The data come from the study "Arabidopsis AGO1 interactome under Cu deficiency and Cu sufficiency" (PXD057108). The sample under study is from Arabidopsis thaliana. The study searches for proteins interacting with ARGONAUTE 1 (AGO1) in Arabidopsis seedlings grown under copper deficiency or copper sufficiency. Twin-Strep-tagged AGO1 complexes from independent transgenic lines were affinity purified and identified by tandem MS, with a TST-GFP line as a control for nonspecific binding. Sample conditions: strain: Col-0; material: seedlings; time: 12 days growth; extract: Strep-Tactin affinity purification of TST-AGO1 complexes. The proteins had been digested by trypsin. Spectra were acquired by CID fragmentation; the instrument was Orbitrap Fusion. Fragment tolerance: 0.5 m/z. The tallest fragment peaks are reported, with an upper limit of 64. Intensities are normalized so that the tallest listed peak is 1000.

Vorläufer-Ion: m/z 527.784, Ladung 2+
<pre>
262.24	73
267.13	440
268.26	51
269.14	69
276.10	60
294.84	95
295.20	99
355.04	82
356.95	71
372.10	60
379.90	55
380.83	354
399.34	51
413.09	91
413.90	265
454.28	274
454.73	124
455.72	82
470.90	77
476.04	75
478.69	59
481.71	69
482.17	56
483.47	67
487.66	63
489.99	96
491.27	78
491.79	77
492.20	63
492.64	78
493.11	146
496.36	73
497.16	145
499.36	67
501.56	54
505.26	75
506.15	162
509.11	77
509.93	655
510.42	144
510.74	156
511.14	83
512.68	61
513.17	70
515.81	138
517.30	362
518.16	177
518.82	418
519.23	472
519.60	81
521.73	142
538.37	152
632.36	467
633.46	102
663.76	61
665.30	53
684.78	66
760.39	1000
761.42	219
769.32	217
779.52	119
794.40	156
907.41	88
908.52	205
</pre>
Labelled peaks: 267.13 = a2, 276.10 = y2, 295.20 = b2, 380.83 = y6²⁺, 454.28 = y7²⁺, 499.36 = y4-H2O, 517.30 = y4, 519.23 = precursor-H2O²⁺, 538.37 = b4, 632.36 = y5, 633.46 = y5 isotope, 760.39 = y6, 779.52 = b6, 907.41 = y7, 908.52 = b7
Interpretation: FFKDQLEK
Confidence: 99%
Intensity explained: 43%; Neutral mass: 1053.553 Da; Stretches of unproven order: Q5-L6